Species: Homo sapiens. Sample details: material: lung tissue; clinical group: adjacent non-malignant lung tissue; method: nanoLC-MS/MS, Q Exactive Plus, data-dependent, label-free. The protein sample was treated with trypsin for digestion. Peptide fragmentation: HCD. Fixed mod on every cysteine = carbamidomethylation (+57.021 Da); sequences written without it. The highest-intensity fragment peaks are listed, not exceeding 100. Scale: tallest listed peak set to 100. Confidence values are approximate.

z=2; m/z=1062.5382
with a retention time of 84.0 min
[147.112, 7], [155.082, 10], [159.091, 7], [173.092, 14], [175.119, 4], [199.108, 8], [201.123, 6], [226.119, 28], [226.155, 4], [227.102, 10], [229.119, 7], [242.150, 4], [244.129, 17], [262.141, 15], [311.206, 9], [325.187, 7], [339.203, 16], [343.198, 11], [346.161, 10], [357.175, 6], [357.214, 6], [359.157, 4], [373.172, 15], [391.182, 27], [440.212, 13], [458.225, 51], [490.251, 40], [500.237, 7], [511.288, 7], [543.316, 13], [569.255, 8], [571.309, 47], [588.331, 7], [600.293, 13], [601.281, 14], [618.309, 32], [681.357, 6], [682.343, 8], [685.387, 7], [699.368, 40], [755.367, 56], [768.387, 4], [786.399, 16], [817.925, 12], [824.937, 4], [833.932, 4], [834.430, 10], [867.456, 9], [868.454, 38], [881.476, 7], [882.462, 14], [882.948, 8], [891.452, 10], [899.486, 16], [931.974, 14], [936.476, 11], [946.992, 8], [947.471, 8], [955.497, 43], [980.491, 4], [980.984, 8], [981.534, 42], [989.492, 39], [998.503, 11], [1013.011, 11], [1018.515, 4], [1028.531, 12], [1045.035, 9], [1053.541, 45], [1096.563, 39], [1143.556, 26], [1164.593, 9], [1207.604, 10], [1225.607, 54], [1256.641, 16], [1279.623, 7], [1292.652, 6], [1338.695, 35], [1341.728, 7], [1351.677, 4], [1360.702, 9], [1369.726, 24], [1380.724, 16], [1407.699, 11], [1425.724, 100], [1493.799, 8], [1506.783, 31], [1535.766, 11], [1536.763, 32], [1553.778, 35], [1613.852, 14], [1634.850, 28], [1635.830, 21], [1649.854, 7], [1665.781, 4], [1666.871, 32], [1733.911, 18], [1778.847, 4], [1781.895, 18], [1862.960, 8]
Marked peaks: y1 147.112 | y2 262.141 | y3 391.182 | y4 490.251 | y5 618.309 | y6 755.367 | y7 868.454 | y8 981.534 | y9 1096.563 | y10 1225.607 | y11 1338.695 | y12 1425.724 | y13 1553.778 | y14 1666.871 | y14^2 833.932 | y15 1781.895 | y15^2 891.452 | y16^2 955.497 | y17^2 1013.011 | b3 343.198 | b4 458.225 | b5 571.309 | b6 699.368 | b7 786.399 | b8 899.486 | b9 1028.531 | b10 1143.556 | b11 1256.641 | b12 1369.726 | b13 1506.783 | b14 1634.850 | b14^2 817.925 | b15 1733.911 | b15^2 867.456 | b16 1862.960 | b16^2 931.974 | b17^2 989.492 | y2-18 244.129 | y3-18 373.172 | y5-18 600.293 | y5-17 601.281 | y10-18 1207.604 | y12-18 1407.699 | y13-18 1535.766 | y13-17 1536.763 | y14-17 1649.854 | y14-18^2 824.937 | y16-17^2 946.992 | b3-18 325.187 | b4-18 440.212 | b6-18 681.357 | b6-17 682.343 | b7-18 768.387 | b8-18 881.476 | b8-17 882.462 | b17-18^2 980.491 | b17-17^2 980.984 | a5 543.316 | a12 1341.728 | p-18^2 1053.541 | internal SL 201.123 | internal DL 229.119 | internal LQ 242.150 | internal DLQ 357.175 | internal KDL 357.214 | internal DKD 359.157
Putative IDs:
  VDKDLQSLEDILHQVEN[+0.9840]K [0.90]
Modifications: deamidation on N17 | Formula: C91H150N24O34 | Error: -6.0 ppm | Share of listed intensity explained: 81% | Backbone bonds with an ion: 17 of 17 | Precursor neutral mass: 2123.062 Da | Residues whose order the peaks leave open: none